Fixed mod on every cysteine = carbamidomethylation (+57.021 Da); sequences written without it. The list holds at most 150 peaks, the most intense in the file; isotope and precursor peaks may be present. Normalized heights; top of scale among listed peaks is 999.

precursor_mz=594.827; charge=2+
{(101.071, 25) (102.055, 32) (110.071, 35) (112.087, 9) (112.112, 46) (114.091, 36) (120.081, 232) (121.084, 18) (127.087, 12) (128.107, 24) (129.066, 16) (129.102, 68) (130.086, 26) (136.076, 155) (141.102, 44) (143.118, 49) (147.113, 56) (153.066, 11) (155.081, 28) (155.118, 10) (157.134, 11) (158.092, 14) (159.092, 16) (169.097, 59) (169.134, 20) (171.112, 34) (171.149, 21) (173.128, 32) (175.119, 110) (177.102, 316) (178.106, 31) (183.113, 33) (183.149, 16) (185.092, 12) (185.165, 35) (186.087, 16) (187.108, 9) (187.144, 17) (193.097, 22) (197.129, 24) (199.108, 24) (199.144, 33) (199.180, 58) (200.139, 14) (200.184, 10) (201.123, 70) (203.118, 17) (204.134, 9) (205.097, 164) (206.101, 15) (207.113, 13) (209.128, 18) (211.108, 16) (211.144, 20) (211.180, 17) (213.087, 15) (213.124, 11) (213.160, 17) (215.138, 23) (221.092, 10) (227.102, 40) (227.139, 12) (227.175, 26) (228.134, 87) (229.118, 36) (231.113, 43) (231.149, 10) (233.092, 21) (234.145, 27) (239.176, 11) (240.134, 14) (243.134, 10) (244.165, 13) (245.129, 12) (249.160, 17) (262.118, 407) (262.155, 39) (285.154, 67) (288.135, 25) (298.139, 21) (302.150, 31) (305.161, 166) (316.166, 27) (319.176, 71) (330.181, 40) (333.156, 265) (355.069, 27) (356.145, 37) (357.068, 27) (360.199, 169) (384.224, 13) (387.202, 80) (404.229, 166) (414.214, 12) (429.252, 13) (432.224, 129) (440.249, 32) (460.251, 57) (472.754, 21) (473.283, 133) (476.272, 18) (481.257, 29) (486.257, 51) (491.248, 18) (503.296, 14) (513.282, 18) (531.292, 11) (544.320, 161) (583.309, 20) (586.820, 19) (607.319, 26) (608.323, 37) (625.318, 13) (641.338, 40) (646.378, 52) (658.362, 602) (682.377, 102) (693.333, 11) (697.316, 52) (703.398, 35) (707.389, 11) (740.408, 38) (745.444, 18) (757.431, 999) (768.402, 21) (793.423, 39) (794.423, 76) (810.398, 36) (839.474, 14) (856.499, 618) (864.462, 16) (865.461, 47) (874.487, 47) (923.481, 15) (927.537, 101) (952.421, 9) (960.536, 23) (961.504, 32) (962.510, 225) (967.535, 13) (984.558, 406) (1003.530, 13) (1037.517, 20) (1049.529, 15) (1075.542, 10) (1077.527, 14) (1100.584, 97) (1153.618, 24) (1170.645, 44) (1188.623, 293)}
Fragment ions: y1 175.12, y3 360.20, y4 473.28, y5 544.32, y6 658.36, y7 757.43, y8 856.50, y9 927.54, y10 984.56, b2 205.10, b3 262.12, b4 333.16, b5 432.22, b6 531.29, y1-NH3 158.09, y6-NH3 641.34, y7-NH3 740.41, y8-NH3 839.47, y10-NH3 967.54, b5-H2O 414.21, b6-H2O 513.28, a2 177.10, a4 305.16, a5 404.23, a6 503.30, internal GA 129.07, internal AV-CO 143.12, internal AV 171.11, internal VV-CO 171.15, internal NA 186.09, internal VV 199.14, internal GAV 228.13, internal VNA 285.15, internal AVVN 384.22, Q immonium 101.07, R-NH3 immonium 112.09, F immonium 120.08, F immonium 13C 121.08, a2 13C 178.11, b2 13C 206.10
Suggested sequence: GFGAVVNALGQR, probability 0.99
Elemental formula: C52H85N17O15 | Monoisotopic mass: 1187.6411 Da | Share of listed intensity explained: 61% | Neutral mass: 1187.639 Da | Order taken from the database: G1-F2, G10-Q11

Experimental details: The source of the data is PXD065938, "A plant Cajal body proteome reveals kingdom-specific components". Sample: Nicotiana benthamiana. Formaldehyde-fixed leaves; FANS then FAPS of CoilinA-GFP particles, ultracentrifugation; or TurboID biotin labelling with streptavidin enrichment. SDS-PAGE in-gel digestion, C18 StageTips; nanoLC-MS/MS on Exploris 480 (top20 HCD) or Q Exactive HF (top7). Recorded for this sample: material: leaf nuclear fractions and isolated Cajal bodies; extract: fluorescence-activated sorted nuclei and particles, crosslink reversed; method: label-free, Orbitrap Exploris 480, top20 HCD; pooled peak list. The digestion used trypsin. Where isotope peaks gave a fragment's charge, it was converted to its singly charged m/z.